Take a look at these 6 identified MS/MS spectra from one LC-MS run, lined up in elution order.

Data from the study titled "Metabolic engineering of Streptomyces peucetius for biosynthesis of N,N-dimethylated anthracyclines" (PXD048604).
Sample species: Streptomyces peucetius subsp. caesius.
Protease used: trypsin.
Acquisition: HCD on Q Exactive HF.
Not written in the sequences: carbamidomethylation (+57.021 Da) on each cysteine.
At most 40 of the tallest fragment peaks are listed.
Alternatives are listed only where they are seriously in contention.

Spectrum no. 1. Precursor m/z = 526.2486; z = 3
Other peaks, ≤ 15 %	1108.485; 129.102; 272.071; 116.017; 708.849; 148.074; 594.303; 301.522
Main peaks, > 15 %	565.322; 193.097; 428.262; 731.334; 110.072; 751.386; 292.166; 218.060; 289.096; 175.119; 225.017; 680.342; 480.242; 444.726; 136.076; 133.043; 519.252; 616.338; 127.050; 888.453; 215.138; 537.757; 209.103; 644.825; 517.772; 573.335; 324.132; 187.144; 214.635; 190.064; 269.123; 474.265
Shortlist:
1. CGATLDAHADHPGVR, 0.99
Backbone bonds with an ion: 12 of 14
From protein: Insulinase family protein (OGH68_27900, A0ABY6IIH3)
Taxon: Streptomyces peucetius
What each peak is: imm. H = 110.072, a1 = 133.043, y1 = 175.119, int(TL-CO) = 187.144, a2 = 190.064, int(AH) = 209.103, y4²⁺ = 214.635, int(TL) = 215.138, b2 = 218.060, b3 = 289.096, int(DAH) = 324.132, y4 = 428.262, y8²⁺ = 444.726, y9²⁺ = 480.242, y10²⁺ = 537.757, y5 = 565.322, y11²⁺ = 594.303, y12²⁺ = 644.825, y6 = 680.342, y14²⁺ = 708.849, y7 = 751.386, y8 = 888.453

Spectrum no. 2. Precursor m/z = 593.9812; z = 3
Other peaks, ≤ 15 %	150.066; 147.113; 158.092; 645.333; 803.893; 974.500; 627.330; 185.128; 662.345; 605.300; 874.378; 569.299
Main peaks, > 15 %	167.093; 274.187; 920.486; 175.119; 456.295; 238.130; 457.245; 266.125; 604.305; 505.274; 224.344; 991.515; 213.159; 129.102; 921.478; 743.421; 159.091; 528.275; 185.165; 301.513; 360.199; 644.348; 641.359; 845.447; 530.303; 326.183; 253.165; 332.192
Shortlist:
1. IREELPRDQWPANR, 0.99
Backbone bonds with an ion: 7 of 13
From protein: Siderophore-interacting protein (OGH68_06785, A0ABY6I2I9)
Taxon: Streptomyces peucetius
What each peak is: y1-NH3 = 158.092, imm. W = 159.091, y1 = 175.119, b2-NH3 = 253.165, y3 = 360.199, y4 = 457.245, b8²⁺ = 505.274, b4 = 528.275, b9²⁺ = 569.299, b5 = 641.359, b10²⁺ = 662.345, b8-H2O = 991.515

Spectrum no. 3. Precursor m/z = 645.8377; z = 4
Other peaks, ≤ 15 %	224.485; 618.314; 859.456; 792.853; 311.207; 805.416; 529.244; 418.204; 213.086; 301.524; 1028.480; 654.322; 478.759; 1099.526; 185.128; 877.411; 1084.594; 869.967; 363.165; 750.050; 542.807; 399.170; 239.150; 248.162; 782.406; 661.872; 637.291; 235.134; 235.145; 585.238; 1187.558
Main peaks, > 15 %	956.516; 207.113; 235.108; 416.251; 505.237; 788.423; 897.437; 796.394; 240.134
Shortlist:
1. AYVSAFGFKGPDQQKPAGILSGGER, 0.90
Backbone bonds with an ion: 9 of 24
What each peak is: a2 = 207.113, int(PD) = 213.086, b2 = 235.108, int(SAFG) = 363.165, y4 = 418.204, y10²⁺ = 478.759, y5 = 505.237, y11²⁺ = 542.807, y6 = 618.314, y13-H2O²⁺ = 661.872, y8 = 788.423, y16²⁺ = 805.416, y9 = 859.456, y10 = 956.516, y11 = 1084.594
Probably co-isolated: ALPAPDWSAMTGDAHPATK (3+, m/z 646.31): b2 = 185.128, y2 = 248.162, y4 = 416.251, y8 = 796.394, y9 = 897.437, y10 = 1028.480

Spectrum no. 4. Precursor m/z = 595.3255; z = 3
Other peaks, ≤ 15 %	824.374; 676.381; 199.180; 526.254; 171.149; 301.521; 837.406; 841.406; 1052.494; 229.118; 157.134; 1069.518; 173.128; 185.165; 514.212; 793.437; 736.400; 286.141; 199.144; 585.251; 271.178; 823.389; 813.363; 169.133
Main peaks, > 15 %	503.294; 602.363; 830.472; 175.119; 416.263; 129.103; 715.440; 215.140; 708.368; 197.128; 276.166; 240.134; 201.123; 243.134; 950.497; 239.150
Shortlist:
1. QKPASEEAIDLVSGALR, 0.90
Backbone bonds with an ion: 7 of 16
What each peak is: y1 = 175.119, int(ID-CO) = 201.123, int(ID) = 229.118, b2-H2O = 239.150, b2-NH3 = 240.134, y2-NH3 = 271.178, y4 = 416.263, y5 = 503.294, int(PASEE) = 514.212, b10-H2O²⁺ = 526.254, int(PASEEA) = 585.251, y6 = 602.363, b8-H2O = 823.389, b8-NH3 = 824.374, y8 = 830.472, b8 = 841.406, b10-NH3 = 1052.494, b10 = 1069.518

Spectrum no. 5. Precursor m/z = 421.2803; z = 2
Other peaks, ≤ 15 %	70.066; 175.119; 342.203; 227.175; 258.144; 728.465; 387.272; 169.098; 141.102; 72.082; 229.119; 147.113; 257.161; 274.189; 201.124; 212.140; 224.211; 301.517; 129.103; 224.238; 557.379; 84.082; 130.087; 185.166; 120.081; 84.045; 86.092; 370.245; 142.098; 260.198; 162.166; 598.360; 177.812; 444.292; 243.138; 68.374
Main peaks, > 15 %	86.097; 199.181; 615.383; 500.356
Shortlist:
1. LLDLLVR, 0.95
Backbone bonds with an ion: 6 of 6
From protein: DUF3037 domain-containing protein (OGH68_05395, A0ABY6I1V1)
Taxon: Streptomyces peucetius
What each peak is: imm. V = 72.082, imm. L/I = 86.097, y1 = 175.119, a2 = 199.181, int(LD-CO) = 201.124, b2 = 227.175, int(LD) = 229.119, y2-NH3 = 257.161, y2 = 274.189, b3 = 342.203, y3-NH3 = 370.245, y3 = 387.272, y4 = 500.356, y5-NH3 = 598.360, y5 = 615.383, y6 = 728.465

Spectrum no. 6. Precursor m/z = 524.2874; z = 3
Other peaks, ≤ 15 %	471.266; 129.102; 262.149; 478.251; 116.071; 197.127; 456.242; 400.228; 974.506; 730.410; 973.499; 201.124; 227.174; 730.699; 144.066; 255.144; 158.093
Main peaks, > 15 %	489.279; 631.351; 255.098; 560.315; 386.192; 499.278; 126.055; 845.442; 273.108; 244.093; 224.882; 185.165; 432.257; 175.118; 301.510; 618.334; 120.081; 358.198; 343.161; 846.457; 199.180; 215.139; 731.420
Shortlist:
1. (+42.01)-TEILVQDVAAGGISR, 0.99
Backbone bonds with an ion: 13 of 14
From protein: DUF6421 family protein (OGH68_04270, A0ABY6I411)
Taxon: Streptomyces peucetius
What each peak is: a1 = 116.071, b1 = 144.066, y1-NH3 = 158.093, y1 = 175.118, int(IL-CO) = 199.180, int(IS) = 201.124, int(IL) = 227.174, int(QD) = 244.093, b2-H2O = 255.098, y2 = 262.149, b2 = 273.108, int(VQD) = 343.161, a3 = 358.198, b3 = 386.192, y4 = 432.257, int(LVQD) = 456.242, y5-H2O = 471.266, y10-H2O²⁺ = 478.251, y5 = 489.279, b4 = 499.278, y6 = 560.315, y7 = 631.351, y8 = 730.410, y9 = 845.442, y10 = 973.499, y10 M+1 = 974.506